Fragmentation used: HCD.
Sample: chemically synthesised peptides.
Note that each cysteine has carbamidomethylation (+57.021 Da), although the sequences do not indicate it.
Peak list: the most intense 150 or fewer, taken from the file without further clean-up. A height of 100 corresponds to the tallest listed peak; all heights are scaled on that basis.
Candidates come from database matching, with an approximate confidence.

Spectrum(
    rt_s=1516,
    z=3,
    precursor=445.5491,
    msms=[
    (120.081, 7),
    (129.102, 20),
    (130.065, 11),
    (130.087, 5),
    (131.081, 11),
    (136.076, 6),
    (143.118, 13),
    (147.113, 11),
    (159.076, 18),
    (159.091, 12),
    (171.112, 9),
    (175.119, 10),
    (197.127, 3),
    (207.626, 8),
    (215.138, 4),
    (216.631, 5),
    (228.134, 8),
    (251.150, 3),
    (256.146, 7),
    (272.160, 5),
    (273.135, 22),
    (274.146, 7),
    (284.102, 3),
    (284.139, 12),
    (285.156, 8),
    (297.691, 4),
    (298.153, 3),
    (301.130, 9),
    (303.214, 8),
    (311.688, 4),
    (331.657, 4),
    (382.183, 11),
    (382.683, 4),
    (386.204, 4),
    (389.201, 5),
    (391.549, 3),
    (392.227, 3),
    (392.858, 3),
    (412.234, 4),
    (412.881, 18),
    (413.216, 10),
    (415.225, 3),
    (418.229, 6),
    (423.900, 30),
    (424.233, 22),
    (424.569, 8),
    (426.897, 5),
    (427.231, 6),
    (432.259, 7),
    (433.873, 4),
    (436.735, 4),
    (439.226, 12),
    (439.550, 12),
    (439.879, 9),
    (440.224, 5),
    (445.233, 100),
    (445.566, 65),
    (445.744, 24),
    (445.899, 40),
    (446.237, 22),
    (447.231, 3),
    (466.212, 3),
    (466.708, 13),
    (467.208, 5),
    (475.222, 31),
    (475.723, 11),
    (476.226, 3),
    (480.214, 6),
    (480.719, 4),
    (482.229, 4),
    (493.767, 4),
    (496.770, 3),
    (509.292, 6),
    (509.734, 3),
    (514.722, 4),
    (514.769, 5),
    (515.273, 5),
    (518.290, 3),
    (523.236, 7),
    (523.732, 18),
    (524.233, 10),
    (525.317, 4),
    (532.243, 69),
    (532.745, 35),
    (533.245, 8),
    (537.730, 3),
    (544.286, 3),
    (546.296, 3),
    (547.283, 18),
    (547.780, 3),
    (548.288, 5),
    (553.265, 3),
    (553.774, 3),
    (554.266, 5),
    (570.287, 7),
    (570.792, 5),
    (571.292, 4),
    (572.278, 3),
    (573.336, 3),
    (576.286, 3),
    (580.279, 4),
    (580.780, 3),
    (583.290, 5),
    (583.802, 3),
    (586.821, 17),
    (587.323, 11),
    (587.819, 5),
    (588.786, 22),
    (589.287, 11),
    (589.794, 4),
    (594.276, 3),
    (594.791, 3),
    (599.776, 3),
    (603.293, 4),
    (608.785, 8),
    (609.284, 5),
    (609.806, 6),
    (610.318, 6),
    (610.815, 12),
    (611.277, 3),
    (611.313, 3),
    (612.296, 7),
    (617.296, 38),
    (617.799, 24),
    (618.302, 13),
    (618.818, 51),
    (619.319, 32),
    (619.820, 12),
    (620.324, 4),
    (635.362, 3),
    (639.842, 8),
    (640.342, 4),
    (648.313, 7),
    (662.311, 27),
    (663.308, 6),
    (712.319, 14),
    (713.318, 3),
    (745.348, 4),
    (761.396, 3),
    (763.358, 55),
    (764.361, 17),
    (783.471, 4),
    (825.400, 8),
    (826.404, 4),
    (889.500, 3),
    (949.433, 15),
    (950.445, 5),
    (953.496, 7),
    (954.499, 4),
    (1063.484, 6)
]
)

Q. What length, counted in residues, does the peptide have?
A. 11 residues.

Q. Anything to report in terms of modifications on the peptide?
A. None.

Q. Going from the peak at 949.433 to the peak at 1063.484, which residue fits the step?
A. The peaks are 114.051 apart, matching asparagine (N) with residue mass 114.043.

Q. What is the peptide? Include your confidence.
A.
1) TGINWTDDEKR (near certain, 99%)

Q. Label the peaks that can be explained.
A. a2 (131.081), int. GI-CO (143.118), b2 (159.076), Imm-W (159.091), int. GI (171.112), y1 (175.119), y3-H2O²⁺ (207.626), y3²⁺ (216.631), int. IN (228.134), b3 (272.160), int. NW-CO (273.135), y4²⁺ (274.146), int. GIN (285.156), int. NW (301.130), y2 (303.214), y5²⁺ (331.657), y6²⁺ (382.183), y6²⁺ iso1 (382.683), b4 (386.204), y9³⁺ (392.858), y3-NH3 (415.225), y3 (432.259), parent-H2O³⁺ (439.550), y7-H2O²⁺ (466.212), y7-NH3²⁺ (466.708), y7-NH3²⁺ iso1 (467.208), y7²⁺ (475.222), y7²⁺ iso1 (475.723), y7²⁺ iso2 (476.226), y8-H2O²⁺ (523.236), y8-NH3²⁺ (523.732), y8-NH3²⁺ iso1 (524.233), y8²⁺ (532.243), y8²⁺ iso1 (532.745), y8²⁺ iso2 (533.245), a5 (544.286), y4 (547.283), y4 iso1 (548.288), b5-H2O (554.266), b5 (572.278), y9²⁺ (588.786), y9²⁺ iso1 (589.287), y9²⁺ iso2 (589.794), y10-NH3²⁺ (608.785), y10-NH3²⁺ iso1 (609.284), y10²⁺ (617.296), y10²⁺ iso1 (617.799), y10²⁺ iso2 (618.302), y5 (662.311), y5 iso1 (663.308), y6-H2O (745.348), y6 (763.358), y6 iso1 (764.361), y7 (949.433), y7 iso1 (950.445), y8 (1063.484)